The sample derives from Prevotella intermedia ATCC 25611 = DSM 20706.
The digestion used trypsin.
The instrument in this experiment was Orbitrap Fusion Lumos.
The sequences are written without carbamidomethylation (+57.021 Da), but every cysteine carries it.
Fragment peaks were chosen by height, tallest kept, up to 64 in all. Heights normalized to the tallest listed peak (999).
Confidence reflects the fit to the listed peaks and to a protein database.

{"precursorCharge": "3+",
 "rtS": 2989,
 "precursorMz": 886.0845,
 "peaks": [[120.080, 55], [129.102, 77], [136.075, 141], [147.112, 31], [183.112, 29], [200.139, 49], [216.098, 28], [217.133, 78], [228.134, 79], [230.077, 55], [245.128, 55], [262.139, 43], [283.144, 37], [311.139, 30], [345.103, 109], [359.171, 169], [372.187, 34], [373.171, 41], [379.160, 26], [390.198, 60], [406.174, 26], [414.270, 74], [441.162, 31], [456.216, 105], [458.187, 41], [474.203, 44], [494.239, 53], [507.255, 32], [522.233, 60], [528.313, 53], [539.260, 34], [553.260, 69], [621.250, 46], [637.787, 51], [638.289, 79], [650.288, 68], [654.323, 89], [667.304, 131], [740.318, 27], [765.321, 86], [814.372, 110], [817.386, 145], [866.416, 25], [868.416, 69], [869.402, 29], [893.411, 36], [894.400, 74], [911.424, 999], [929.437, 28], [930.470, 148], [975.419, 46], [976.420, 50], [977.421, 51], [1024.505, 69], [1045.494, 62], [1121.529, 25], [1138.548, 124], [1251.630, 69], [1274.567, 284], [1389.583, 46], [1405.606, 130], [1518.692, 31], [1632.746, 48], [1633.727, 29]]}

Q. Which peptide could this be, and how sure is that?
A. KSQYFYIDNDMINIPFNYQDK
Probability: 99%

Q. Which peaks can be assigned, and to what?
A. 120.080 = imm. F; 129.102 = y1-H2O; 136.075 = imm. Y; 147.112 = y1; 200.139 = internal IN-CO; 216.098 = internal SQ; 228.134 = internal IN; 230.077 = internal DN; 245.128 = b4-H2O²⁺; 262.139 = y2; 283.144 = internal YF-CO; 311.139 = internal YF; 345.103 = internal DND; 359.171 = internal MIN; 372.187 = y3-H2O; 373.171 = y3-NH3; 379.160 = internal SQY; 390.198 = y3; 406.174 = internal NYQ; 456.216 = y7²⁺; 458.187 = internal IDND; 474.203 = internal YFY; 507.255 = b4; 522.233 = internal PFNY; 553.260 = y4; 637.787 = b10²⁺; 638.289 = b10²⁺ isotope; 650.288 = internal PFNYQ; 654.323 = b5; 667.304 = y5; 765.321 = internal PFNYQD; 814.372 = y6; 817.386 = b6; 893.411 = y7-H2O; 894.400 = y7-NH3; 911.424 = y7; 930.470 = b7; 1024.505 = y8; 1045.494 = b8; 1121.529 = y9-NH3; 1138.548 = y9; 1251.630 = y10; 1274.567 = b10; 1405.606 = b11; 1518.692 = b12; 1632.746 = b13

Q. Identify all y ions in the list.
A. y1, y2, y3, y4, y5, y6, y7, y8, y9 and y10.